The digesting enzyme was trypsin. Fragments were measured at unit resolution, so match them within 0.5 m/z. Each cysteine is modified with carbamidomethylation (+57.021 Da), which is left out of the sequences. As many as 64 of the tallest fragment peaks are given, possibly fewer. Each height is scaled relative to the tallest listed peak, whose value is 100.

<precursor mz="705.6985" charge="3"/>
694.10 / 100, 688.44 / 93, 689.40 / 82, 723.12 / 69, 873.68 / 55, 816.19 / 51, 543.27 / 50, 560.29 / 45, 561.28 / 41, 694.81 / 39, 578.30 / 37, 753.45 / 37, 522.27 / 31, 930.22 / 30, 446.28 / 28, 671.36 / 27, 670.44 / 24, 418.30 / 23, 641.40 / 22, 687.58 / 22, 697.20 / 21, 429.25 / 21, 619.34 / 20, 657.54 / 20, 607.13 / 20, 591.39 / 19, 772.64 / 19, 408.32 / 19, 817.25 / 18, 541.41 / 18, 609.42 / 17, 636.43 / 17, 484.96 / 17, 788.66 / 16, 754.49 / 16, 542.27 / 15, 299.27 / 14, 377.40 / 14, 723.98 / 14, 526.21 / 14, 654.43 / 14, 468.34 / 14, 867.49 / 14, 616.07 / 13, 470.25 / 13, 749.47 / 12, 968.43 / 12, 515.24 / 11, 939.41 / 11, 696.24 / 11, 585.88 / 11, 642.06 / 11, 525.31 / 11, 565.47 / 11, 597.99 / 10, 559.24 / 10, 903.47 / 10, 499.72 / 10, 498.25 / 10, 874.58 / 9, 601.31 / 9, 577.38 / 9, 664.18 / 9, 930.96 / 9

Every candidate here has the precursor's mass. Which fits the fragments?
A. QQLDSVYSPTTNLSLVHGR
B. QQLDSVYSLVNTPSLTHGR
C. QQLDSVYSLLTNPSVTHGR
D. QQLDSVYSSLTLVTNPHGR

C, that is, QQLDSVYSLLTNPSVTHGR. Matched b and y ions by option: 10 for A, 12 for B, 15 for C and 10 for D.

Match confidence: almost certain
Ions assigned: y4 at 470.25, y9++ at 484.96, y10++ at 541.41, y11++ at 597.99, y12++ at 641.40, b6 at 671.36, y13++ at 723.12, y7 at 753.45, y7 13C at 754.49, y14++ at 772.64, y15++ at 816.19, y8 at 867.49, y16++ at 873.68, b8-H2O at 903.47, y17++ at 930.22, y9 at 968.43